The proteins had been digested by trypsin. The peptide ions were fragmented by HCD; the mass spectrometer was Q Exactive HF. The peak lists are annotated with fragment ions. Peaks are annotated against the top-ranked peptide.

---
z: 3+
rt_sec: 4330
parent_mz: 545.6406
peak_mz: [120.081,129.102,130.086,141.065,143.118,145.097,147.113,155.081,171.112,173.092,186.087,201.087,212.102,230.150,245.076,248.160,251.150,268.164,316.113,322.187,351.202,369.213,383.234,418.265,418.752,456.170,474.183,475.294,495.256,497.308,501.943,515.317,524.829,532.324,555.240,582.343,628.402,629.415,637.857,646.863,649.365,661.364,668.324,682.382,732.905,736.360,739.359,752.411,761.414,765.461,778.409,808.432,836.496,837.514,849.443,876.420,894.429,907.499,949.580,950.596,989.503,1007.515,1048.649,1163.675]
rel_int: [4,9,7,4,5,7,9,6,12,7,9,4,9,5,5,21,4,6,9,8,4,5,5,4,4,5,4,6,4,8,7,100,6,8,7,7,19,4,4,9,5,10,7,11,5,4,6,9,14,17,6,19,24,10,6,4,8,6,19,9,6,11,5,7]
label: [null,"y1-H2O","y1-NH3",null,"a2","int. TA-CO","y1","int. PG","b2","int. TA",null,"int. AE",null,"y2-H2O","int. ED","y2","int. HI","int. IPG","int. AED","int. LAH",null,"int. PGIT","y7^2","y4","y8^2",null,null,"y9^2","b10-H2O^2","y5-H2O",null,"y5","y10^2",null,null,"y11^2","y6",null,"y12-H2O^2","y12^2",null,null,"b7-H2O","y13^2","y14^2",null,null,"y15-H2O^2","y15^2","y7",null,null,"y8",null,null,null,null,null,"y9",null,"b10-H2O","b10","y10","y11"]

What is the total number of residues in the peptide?
16 residues long.

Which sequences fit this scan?
IGTAEDVLAHIPGITK
Confidence: 0.99